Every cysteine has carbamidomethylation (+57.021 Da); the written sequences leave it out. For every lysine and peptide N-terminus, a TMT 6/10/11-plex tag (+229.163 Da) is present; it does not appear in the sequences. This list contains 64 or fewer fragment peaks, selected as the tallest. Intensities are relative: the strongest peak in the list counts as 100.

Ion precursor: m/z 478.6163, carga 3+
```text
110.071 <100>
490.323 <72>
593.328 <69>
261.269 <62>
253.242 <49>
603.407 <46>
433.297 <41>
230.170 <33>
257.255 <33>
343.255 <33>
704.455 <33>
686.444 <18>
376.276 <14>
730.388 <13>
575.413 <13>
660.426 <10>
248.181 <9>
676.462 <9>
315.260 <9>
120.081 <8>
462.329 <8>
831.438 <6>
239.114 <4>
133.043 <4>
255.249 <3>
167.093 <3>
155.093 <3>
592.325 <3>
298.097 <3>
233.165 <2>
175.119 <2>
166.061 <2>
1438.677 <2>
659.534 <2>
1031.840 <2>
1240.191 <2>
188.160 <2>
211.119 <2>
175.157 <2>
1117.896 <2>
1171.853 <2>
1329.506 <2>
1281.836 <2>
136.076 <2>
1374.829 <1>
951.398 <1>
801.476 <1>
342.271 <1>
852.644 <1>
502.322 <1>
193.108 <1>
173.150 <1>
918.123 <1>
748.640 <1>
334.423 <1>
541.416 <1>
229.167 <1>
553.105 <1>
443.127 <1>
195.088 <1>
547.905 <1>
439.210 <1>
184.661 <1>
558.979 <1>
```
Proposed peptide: LFITHCGK
Certainty: 0.99
Chemical formula: C60[13C]8H110N14[15N]2O15S | Cleavages seen: 7 of 7 | Order not shown by the fragments: none
Peak assignments:
* 110.071 = H immonium
* 120.081 = F immonium
* 133.043 = C(cam) immonium
* 211.119 = int TH-CO
* 230.170 = tag ion
* 239.114 = int TH
* 298.097 = int HC
* 315.260 = a1
* 343.255 = b1
* 376.276 = y1
* 433.297 = y2
* 462.329 = a2
* 490.323 = b2
* 575.413 = a3
* 593.328 = y3
* 603.407 = b3
* 676.462 = a4
* 686.444 = b4-H2O
* 704.455 = b4
* 730.388 = y4
* 831.438 = y5

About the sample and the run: The sample was sourced from Mytilus galloprovincialis. Experimental condition: run type: fraction series; material: gills; mixed conditions: control, solvent control (acetone) and TDCPP 10 µg/L at 7 and 28 days; extract: high pH reversed-phase peptide fraction; fraction: fraction 8. Digestion: trypsin. The instrument used was LTQ Orbitrap Elite.